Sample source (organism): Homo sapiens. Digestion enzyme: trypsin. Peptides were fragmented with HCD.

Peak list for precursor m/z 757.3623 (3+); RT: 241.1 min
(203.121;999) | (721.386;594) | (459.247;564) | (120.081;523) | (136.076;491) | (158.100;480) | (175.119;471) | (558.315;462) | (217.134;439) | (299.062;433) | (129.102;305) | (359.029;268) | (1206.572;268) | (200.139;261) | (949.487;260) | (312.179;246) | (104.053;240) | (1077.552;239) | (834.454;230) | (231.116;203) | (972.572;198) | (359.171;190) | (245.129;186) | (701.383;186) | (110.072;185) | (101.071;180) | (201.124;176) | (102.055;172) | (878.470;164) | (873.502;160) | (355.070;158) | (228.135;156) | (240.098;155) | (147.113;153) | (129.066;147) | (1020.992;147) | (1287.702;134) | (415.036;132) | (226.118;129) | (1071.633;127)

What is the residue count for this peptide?
18 residues.

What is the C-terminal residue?
That is arginine (R).

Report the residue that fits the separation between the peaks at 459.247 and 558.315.
The interval measures 99.068 and matches valine (V), residue mass 99.068.

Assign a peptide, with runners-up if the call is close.
MVPFNTC(+57.02)TLEQDLYVFHR, very strong

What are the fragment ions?
101.071 imm Q, 102.055 imm E, 104.053 imm M, 110.072 imm H, 120.081 imm F, 136.076 imm Y, 175.119 y1, 203.121 a2, 217.134 internal PF-CO, 231.116 b2, 245.129 internal PF, 312.179 y2, 359.171 internal PFN, 459.247 y3, 558.315 y4, 721.386 y5, 834.454 y6, 949.487 y7, 1077.552 y8, 1206.572 y9

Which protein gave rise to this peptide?
Cilia- and flagella-associated protein 61 (CFAP61, Q8NHU2), residues 440 to 457.

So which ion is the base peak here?
The peak at m/z 203.121 belongs to a2, i.e. the first 2 residues (MV), charge 1+, minus CO.

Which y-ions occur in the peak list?
y1, y2, y3, y4, y5, y6, y7, y8 and y9.

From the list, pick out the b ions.
b2.